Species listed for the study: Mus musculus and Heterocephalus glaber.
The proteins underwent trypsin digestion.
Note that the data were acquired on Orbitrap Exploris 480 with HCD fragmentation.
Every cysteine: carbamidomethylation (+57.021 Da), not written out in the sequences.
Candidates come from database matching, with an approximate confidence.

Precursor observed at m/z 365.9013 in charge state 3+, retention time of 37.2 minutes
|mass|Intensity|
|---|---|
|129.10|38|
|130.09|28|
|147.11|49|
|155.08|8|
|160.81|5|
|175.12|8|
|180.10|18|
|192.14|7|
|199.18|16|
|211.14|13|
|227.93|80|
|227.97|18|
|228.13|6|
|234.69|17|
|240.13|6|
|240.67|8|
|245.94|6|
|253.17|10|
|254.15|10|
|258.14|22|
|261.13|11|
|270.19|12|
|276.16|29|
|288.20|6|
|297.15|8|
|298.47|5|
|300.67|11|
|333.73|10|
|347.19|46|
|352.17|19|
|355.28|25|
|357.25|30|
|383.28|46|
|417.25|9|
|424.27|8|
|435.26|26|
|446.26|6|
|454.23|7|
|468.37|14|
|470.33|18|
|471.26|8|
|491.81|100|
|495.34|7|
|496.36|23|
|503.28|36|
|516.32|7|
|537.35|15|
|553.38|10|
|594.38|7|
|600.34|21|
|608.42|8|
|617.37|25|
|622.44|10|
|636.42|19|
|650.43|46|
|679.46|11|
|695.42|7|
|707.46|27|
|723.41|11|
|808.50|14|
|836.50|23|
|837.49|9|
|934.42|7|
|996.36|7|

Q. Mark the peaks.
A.
y9^2+: 491.81
y1: 147.11
b6: 650.43
b3: 383.28
y3: 347.19
y1-H2O: 129.10
y5: 503.28
y2: 276.16
y1-NH3: 130.09
y8^2+: 435.26
a3: 355.28
b4: 496.36
y2-H2O: 258.14
y6: 600.34
a2: 199.18
a4: 468.37
IP internal: 211.14
LR internal: 270.19
y6^2+: 300.67
a6: 622.44
PGV internal: 254.15
RIPG internal: 424.27
PG internal: 155.08
y7-H2O: 695.42
b3^2+: 192.14
y4: 446.26
b5-H2O^2+: 288.20
GVA internal: 228.13

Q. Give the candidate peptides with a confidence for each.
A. {"LLRIPGVAEK": "very high"}

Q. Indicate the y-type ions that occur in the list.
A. y1, y2, y3, y4, y5, y6, y8 and y9.

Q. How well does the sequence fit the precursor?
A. With a calculated m/z of 365.9010, the error comes to +0.8 ppm.

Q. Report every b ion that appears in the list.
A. b3, b4 and b6.